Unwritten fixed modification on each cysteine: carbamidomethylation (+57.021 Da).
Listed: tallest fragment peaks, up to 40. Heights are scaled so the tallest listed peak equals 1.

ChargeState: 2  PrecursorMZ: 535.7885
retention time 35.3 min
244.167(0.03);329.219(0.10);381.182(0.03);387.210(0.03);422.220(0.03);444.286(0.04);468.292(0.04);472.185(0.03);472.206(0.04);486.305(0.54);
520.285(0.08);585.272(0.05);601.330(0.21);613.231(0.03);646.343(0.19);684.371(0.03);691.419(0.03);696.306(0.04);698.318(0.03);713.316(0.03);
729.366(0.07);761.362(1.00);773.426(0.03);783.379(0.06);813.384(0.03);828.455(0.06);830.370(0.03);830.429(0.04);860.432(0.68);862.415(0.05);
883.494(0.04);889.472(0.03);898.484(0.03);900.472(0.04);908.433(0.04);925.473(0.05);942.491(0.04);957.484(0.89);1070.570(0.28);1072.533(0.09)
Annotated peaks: y4+ 486.305 | y5+ 601.330 | y6+ 761.362 | y6++ 381.182 | y7+ 860.432 | y8+ 957.484 | b5+ 585.272 | b7+ 783.379 | y4-H2O+ 468.292 | prec+ 1070.570 | int PVCD 472.185
What it could be:
1. IPVCDPTLR (0.99)
PTMs: only the fixed ones; Molecular formula: C46H79N13O14S; Mass error: +3.2 ppm; Share of listed intensity explained: 73%

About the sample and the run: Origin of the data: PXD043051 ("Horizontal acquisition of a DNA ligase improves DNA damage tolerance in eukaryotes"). In terms of species, the sample is from Adineta vaga. Sample details: material: whole animal soluble protein extract. The proteins had been digested by trypsin. Spectrometer: timsTOF Pro.